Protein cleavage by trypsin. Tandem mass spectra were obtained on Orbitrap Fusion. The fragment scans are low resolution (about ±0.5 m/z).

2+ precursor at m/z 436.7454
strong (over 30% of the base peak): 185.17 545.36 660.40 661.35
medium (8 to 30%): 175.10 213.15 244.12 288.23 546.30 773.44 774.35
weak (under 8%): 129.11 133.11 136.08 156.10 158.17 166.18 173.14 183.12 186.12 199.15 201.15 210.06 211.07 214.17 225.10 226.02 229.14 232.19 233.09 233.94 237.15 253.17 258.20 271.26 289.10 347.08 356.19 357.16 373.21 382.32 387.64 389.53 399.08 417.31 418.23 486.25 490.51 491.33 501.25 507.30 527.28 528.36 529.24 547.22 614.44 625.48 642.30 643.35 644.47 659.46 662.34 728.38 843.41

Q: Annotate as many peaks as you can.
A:
- 158.17: y1-NH3
- 175.10: y1
- 201.15: a2
- 229.14: b2
- 271.26: y2-NH3
- 288.23: y2
- 527.28: y5-H2O
- 545.36: y5
- 546.30: y5 iso1

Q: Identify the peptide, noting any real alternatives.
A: DIVAEGLR, secure, 98%